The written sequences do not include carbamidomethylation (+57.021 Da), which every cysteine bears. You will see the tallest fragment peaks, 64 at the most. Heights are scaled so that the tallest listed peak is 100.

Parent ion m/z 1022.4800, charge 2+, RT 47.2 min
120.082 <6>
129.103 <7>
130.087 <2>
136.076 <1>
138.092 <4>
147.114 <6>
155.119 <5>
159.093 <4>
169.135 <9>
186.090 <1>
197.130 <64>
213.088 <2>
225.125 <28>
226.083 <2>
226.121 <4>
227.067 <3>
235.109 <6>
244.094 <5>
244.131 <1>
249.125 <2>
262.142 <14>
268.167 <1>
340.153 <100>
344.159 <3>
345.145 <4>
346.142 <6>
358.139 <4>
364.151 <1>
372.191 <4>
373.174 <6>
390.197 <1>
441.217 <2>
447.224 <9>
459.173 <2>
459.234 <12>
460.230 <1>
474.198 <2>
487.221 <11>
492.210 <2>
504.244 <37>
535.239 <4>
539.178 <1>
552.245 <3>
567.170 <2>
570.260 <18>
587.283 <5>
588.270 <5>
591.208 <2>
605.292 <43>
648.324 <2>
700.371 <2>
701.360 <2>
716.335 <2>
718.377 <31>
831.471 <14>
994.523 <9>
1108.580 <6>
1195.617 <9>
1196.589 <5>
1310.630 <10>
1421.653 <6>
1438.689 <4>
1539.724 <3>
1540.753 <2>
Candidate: [+42.0106]-TVDFTQDSNYLLTGGQDK
ID confidence: almost certain, 99%
Modified residues: acetylation on the N-terminus
Chemical formula: C88H134N22O34
Error: +1.1 ppm
Bonds covered: 14 of 17
Protein match: Serine-threonine kinase receptor-associated protein (STRAP, Q9Y3F4)
Taxon: Homo sapiens
Neutral mass: 2042.945 Da
Interpreted peaks: b3-18 (340.153) | y6 (605.292) | y5 (504.244) | y7 (718.377) | b2-18 (225.125) | y2 (262.142) | y8 (831.471) | b4-18 (487.221) | y12 (1310.630) | y9 (994.523) | y11 (1195.617) | y4 (447.224) | y1-18 (129.103) | y10 (1108.580) | internal DFT-18 (346.142) | y1 (147.114) | b12-18 (1421.653) | y3-17 (373.174) | imm F (120.082) | internal QD (244.094) | b5-18 (588.270) | y6-18 (587.283) | internal GGQD (358.139) | internal TQD (345.145) | y13 (1438.689) | y3-18 (372.191) | y14 (1539.724) | internal TGGQ (344.159) | internal FT (249.125) | b6-18 (716.335) | y1-17 (130.087) | y7-18 (700.371) | y7-17 (701.360) | internal DFTQ (492.210) | internal DFT (364.151) | y3 (390.197) | imm Y (136.076) | y2-18 (244.131) | internal GQ (186.090)

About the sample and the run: The sample was sourced from Homo sapiens. Enzymatic digestion was performed using trypsin. MS2 fragmentation method: HCD.